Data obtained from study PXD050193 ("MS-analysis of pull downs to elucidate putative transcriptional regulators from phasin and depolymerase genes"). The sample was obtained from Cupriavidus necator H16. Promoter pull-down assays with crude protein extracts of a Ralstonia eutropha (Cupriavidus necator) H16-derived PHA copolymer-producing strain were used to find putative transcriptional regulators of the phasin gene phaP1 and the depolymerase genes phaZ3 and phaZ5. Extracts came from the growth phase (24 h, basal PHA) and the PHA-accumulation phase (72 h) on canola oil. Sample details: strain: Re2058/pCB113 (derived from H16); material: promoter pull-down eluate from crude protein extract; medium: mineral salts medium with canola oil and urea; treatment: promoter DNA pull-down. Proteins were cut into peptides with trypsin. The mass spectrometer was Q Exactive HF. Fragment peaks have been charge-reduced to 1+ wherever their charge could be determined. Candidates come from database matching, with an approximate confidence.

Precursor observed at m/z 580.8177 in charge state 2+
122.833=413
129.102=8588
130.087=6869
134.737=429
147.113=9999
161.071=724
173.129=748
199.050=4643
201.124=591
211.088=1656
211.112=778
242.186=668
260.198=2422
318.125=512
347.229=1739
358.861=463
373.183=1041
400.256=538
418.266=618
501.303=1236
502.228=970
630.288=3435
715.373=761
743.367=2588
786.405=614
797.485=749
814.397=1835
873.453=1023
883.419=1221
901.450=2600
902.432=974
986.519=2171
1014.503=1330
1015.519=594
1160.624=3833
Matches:
  RTDEQLASLK | secure
Modified residues: none | Formula: C48H85N15O18 | Share of listed intensity explained: 80% | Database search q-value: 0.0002 | Protein's organism: Cupriavidus necator
Ion assignments: 147.113 is y1, 129.102 is y1-H2O, 130.087 is y1-NH3, 1160.624 is prec, 630.288 is b5, 901.450 is b8, 743.367 is b6, 260.198 is y2, 986.519 is y9-H2O, 814.397 is b7, 347.229 is y3, 1014.503 is b9, 883.419 is b8-H2O, 373.183 is b3, 502.228 is b4, 715.373 is a6, 173.129 is int(SL-CO), 242.186 is y2-H2O, 418.266 is y4, 786.405 is a7, 201.124 is int(SL), 400.256 is y4-H2O